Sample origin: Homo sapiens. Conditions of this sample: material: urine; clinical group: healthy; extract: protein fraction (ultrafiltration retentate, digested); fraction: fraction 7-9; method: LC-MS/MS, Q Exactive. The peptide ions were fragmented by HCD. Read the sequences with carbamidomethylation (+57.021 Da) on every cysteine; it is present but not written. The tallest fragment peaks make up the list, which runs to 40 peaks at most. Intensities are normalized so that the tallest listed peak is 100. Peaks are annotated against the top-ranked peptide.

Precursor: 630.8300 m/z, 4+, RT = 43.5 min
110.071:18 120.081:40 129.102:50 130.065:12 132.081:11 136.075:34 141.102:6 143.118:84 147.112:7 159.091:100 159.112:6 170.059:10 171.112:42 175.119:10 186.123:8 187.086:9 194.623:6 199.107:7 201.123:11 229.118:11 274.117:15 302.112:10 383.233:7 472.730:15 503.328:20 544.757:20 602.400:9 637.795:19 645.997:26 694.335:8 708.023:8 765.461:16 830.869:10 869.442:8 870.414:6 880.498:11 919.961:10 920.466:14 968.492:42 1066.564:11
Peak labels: 147.112 (y1), 503.328 (y4), 602.400 (y5), 765.461 (y6), 383.233 (y6^2+), 1066.564 (y8), 869.442 (y14^2+), 919.961 (y15^2+), 968.492 (y16^2+), 645.997 (y16^3+), 708.023 (y17^3+), 171.112 (b2), 129.102 (y1-H2O), 143.118 (a2), 186.123 (GK internal), 199.107 (PT internal), 201.123 (VT internal), 229.118 (ID internal), 274.117 (DW-CO internal), 302.112 (DW internal), 136.075 (Imm-Y), 159.091 (Imm-W), 920.466 (y15^2+ M+1)
Leading candidate: AVIDWPTEEGKEVWDYVTVRK
Confidence: 90%
Modified residues: none; Chemical formula: C116H174N28O35; Theoretical neutral mass: 2519.2696 Da; Mass error: +8.4 ppm; Cleavages seen: 10 of 20; Species: Homo sapiens; Order not fixed by the main ion series: A1-V2, I3-D4, E8-V13, W14-D15, T18-R20